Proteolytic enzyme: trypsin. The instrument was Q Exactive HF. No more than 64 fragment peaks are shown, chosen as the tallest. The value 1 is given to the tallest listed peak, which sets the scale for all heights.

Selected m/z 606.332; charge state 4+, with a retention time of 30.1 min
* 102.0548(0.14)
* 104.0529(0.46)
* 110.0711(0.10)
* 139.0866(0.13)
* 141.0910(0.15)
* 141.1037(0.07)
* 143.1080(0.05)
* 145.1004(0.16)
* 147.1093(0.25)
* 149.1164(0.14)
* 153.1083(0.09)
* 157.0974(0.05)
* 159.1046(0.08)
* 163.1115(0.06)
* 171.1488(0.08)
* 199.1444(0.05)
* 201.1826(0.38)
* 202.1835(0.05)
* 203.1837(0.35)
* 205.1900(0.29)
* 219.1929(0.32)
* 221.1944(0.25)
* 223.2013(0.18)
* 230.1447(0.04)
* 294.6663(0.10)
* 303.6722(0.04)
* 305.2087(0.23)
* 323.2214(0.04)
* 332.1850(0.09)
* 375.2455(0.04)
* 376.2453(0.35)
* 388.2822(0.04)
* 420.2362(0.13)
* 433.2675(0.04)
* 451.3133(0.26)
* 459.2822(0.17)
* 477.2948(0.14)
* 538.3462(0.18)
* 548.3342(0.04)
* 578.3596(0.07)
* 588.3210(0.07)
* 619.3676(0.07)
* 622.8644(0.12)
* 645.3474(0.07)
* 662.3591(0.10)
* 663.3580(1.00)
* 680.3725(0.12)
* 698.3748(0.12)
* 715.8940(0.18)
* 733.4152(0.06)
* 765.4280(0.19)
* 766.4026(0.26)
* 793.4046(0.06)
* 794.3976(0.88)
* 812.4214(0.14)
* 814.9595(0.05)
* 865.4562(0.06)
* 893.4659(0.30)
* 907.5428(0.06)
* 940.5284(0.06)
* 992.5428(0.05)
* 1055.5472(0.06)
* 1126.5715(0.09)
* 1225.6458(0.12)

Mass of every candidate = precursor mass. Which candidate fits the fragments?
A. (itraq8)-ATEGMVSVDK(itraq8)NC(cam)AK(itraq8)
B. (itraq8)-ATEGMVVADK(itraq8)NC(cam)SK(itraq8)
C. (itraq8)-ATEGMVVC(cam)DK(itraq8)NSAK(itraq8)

Choice B ((itraq8)-ATEGMVVADK(itraq8)NC(cam)SK(itraq8)). b and y ions matched to peaks: 8 for A, 15 for B and 11 for C.

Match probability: 99%
Assignments: E immonium at 102.05 | M immonium at 104.05 | internal VV-CO at 171.15 | internal VV at 199.14 | tag ion at 305.21 | b1 at 376.25 | y1 at 451.31 | b2-H2O at 459.28 | b2 at 477.29 | y2 at 538.35 | internal DK(itraq8) at 548.33 | b3-H2O at 588.32 | internal ADK(itraq8) at 619.37 | y5++ at 622.86 | b4-H2O at 645.35 | b4 at 663.36 | y6++ at 680.37 | y3 at 698.37 | y7++ at 715.89 | internal ADK(itraq8)N at 733.42 | y8++ at 765.43 | a5 at 766.40 | b5 at 794.40 | y4 at 812.42 | y9++ at 814.96 | b6 at 893.47 | b7 at 992.54